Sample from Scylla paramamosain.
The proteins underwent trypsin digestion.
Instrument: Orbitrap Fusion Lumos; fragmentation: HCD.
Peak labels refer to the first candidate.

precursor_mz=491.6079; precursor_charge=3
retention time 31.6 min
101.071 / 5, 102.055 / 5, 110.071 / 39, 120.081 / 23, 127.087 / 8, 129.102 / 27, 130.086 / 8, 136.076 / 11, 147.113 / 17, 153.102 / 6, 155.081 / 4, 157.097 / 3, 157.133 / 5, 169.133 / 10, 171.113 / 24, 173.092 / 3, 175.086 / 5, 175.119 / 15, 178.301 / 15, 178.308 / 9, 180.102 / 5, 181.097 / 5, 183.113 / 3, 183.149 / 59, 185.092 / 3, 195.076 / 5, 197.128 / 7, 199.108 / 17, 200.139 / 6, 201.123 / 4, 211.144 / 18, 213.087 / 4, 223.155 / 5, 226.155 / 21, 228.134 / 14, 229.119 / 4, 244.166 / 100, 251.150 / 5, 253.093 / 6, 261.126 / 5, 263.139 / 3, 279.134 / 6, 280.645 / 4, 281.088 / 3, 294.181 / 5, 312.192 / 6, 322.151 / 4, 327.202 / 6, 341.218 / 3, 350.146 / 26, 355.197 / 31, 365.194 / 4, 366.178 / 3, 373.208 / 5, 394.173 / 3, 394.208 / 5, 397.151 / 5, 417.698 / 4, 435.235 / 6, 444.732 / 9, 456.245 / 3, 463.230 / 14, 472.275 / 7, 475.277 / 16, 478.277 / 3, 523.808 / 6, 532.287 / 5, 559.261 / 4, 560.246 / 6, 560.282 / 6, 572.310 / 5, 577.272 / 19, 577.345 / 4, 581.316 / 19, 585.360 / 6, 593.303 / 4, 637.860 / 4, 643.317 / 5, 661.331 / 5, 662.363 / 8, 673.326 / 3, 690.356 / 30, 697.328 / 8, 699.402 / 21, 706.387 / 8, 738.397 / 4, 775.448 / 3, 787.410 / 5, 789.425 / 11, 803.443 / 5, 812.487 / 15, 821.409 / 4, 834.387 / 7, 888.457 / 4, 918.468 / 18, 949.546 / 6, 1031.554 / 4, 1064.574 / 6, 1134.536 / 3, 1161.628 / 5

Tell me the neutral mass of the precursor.
With 1.00728 as the proton mass, (m/z − 1.00728) × 3 = 1471.802 Da.

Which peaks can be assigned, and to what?
| m/z | ion |
|---|---|
| 147.113 | y1 +K |
| 244.166 | y2 +P |
| 373.208 | y3 +E |
| 472.275 | y4 +V |
| 585.360 | y5 +I |
| 699.402 | y6 +N |
| 812.487 | y7 +I |
| 949.546 | y8 +H |
| 475.277 | y8++ |
| 1064.574 | y9 +D |
| 1161.628 | y10 +P |
| 581.316 | y10++ |
| 637.860 | y11++ +L |
| 199.108 | b2 +TP |
| 312.192 | b3 +L |
| 661.331 | b6 +PDH |
| 888.457 | b8 +IN |
| 444.732 | b8++ |
| 129.102 | y1-H2O |
| 130.086 | y1-NH3 |
| 226.155 | y2-H2O |
| 355.197 | y3-H2O |
| 572.310 | y10-H2O++ |
| 181.097 | b2-H2O |
| 294.181 | b3-H2O |
| 643.317 | b6-H2O |
| 171.113 | a2 |
| 327.202 | internal-NIV |
| 341.218 | internal-INI |
| 350.146 | internal-PDH |
| 365.194 | internal-HIN |
| 366.178 | internal-DHI |
| 456.245 | internal-NIVE |
| 463.230 | internal-LPDH |
| 478.277 | internal-HINI |
| 560.282 | internal-PLPDH |
| 577.272 | internal-PDHIN |
| 690.356 | internal-PDHINI |
| 102.055 | immonium E |
| 110.071 | immonium H |

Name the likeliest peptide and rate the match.
TPLPDHINIVEPK
Posterior probability: 0.99